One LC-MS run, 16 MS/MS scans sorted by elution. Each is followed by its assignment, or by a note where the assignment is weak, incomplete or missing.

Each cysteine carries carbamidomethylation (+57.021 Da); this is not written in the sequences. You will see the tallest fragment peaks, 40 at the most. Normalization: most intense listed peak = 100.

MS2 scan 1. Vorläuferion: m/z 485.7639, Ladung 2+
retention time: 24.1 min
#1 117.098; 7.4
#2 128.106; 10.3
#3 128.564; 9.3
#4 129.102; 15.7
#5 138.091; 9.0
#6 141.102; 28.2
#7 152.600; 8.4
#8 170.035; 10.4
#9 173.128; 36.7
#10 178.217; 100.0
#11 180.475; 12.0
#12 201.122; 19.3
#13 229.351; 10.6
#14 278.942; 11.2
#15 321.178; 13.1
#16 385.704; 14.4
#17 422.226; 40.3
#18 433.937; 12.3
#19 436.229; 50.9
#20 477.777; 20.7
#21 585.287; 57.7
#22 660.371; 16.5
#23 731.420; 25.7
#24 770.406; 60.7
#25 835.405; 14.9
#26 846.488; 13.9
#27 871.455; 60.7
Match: not identified

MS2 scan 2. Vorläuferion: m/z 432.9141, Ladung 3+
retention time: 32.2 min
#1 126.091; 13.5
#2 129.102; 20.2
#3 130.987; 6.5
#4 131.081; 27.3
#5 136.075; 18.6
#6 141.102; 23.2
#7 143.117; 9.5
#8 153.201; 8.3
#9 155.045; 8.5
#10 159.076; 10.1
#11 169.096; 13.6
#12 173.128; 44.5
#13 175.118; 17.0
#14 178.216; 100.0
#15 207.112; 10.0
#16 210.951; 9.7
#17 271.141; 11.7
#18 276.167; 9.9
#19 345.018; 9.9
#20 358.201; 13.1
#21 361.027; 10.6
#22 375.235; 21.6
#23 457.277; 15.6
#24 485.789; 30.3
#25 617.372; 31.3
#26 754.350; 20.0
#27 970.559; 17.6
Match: unidentified

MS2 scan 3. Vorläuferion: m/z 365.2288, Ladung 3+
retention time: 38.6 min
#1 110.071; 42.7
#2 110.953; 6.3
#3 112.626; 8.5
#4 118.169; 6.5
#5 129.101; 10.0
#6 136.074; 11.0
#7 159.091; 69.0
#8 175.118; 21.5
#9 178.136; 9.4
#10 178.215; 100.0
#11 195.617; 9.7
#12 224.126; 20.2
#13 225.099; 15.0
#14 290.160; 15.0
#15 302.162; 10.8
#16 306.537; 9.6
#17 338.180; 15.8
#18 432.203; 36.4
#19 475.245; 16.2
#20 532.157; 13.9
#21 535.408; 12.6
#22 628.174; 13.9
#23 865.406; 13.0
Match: none found

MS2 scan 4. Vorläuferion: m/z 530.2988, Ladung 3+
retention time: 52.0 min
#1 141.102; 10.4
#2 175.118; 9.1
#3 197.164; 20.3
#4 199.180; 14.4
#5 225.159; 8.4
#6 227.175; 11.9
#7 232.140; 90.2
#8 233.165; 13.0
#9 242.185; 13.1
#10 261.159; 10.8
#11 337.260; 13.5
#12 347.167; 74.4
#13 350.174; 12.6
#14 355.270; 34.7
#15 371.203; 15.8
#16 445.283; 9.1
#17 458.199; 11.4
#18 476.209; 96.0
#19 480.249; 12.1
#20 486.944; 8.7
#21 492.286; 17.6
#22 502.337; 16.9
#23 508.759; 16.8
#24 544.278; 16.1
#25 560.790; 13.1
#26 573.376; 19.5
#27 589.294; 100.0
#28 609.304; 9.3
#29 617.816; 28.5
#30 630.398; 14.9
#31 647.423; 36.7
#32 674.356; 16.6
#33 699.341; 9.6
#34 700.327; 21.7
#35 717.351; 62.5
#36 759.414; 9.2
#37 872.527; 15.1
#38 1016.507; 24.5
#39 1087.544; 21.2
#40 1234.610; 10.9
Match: unidentified

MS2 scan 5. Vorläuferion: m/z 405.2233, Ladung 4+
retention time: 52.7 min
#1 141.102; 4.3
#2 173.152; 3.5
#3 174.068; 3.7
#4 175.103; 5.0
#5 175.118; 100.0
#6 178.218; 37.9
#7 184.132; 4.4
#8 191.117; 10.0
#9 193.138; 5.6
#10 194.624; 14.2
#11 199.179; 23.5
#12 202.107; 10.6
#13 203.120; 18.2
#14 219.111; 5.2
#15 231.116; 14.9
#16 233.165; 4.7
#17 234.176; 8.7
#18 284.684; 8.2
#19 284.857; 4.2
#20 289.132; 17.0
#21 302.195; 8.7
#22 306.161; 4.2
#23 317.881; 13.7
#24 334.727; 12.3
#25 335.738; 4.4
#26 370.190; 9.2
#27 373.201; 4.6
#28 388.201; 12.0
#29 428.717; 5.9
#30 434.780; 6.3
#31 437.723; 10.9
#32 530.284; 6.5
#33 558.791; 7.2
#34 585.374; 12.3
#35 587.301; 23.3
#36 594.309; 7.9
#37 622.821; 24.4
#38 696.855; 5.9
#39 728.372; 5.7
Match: no peptide assigned

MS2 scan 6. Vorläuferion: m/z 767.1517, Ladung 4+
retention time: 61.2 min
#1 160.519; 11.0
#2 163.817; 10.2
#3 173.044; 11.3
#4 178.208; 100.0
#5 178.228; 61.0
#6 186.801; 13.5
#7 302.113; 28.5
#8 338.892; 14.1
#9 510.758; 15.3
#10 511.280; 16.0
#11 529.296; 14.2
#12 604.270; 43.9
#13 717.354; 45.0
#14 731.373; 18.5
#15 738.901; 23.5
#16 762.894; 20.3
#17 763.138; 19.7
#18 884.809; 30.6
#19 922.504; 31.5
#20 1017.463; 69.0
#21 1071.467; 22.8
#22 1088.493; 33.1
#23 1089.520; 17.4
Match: unidentified

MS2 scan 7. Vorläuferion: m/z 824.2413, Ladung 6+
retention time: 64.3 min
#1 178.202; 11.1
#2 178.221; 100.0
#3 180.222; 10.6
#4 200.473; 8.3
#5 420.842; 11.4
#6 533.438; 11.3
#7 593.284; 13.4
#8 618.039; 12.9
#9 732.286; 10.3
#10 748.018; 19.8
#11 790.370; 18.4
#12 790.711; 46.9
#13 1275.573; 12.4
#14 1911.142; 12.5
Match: no confident match

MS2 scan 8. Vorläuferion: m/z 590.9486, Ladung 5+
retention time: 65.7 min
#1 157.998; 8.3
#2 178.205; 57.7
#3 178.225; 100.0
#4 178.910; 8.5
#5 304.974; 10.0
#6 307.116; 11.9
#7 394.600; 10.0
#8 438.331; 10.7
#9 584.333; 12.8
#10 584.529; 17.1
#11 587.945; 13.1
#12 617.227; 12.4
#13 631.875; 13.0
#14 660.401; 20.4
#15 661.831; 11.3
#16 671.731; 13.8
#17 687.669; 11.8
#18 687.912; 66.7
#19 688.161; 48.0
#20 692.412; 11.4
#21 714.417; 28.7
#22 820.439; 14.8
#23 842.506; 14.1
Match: no peptide assigned

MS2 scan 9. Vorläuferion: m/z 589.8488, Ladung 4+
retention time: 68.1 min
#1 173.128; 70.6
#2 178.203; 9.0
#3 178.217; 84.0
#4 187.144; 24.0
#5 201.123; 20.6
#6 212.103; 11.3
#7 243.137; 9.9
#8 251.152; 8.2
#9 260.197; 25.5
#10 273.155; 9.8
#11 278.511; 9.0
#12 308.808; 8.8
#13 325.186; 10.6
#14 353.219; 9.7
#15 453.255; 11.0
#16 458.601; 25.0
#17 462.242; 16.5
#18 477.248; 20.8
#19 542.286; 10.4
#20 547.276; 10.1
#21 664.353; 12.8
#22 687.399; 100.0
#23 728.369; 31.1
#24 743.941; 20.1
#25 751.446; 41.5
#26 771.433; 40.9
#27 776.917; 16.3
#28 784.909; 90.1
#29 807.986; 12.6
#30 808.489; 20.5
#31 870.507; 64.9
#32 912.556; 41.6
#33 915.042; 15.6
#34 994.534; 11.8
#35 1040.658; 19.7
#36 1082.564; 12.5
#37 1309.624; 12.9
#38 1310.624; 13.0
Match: no reliable match

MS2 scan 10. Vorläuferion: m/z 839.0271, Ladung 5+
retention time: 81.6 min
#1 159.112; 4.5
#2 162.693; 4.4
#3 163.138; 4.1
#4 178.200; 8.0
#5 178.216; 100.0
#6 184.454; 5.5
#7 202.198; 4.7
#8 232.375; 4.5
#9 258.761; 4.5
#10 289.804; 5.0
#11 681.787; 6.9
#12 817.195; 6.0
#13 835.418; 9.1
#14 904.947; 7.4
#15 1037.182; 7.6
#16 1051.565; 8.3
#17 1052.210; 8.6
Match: unassigned

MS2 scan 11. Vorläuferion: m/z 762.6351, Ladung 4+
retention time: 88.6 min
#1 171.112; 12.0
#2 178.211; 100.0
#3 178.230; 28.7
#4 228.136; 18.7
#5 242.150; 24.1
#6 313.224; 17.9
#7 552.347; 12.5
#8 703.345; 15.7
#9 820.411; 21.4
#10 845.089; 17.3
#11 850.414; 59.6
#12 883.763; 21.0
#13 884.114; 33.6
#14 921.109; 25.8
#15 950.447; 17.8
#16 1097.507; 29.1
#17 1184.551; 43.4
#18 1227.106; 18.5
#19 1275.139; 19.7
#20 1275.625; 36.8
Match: unassigned

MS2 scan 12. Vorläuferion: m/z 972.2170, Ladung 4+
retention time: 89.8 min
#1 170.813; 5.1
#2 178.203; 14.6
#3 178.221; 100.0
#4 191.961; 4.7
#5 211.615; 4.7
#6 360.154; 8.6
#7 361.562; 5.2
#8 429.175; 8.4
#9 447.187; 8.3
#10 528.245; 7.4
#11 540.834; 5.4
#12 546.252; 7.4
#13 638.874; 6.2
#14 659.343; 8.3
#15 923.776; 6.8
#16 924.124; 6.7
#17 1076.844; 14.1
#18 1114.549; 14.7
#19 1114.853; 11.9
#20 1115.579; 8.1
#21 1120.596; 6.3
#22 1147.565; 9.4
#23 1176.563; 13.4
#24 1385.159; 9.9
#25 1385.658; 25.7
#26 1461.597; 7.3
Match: no reliable match

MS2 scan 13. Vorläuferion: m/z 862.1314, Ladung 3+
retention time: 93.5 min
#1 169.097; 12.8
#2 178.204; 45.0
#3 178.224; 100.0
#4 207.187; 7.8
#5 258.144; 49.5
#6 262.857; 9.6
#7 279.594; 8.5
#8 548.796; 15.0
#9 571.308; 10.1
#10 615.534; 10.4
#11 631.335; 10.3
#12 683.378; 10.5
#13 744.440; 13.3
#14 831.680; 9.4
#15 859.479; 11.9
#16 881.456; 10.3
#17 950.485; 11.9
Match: no reliable match

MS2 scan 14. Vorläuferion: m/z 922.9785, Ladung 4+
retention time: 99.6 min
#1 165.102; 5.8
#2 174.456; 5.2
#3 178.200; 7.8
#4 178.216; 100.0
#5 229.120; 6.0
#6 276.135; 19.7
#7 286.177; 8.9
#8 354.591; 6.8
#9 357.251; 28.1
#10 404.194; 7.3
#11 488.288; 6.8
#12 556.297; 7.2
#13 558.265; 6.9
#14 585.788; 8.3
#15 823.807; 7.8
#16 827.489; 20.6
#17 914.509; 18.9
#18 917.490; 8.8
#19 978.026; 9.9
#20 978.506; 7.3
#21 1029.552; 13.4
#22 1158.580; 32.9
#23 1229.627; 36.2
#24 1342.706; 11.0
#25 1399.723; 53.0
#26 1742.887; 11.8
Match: unidentified

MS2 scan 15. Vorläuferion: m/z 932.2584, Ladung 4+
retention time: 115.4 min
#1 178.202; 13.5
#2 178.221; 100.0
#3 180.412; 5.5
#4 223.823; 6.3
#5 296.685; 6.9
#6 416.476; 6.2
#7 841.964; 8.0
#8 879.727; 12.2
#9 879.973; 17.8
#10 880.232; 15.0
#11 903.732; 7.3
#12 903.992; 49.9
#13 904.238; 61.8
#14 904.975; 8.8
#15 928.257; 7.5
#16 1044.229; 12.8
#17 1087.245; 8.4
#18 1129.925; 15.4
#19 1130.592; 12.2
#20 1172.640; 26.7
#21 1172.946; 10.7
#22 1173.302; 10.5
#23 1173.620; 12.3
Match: no reliable match

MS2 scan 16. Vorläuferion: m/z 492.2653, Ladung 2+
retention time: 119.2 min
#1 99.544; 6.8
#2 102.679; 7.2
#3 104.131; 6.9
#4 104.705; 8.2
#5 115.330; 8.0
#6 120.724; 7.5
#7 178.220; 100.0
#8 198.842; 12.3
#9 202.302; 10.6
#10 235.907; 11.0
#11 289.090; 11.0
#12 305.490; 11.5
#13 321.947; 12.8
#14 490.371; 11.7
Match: no peptide assigned

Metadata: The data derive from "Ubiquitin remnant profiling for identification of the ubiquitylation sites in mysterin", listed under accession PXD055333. organism=Homo sapiens. Sample conditions: strain: HEK293T; material: cells; genotype: mysterin RING finger and RZ finger mutant (H4014N/H4509A) overexpression; extract: K-ε-GG ubiquitin remnant peptide enrichment. The digestion used trypsin. Fragmentation by HCD; spectra measured on Orbitrap Fusion Lumos.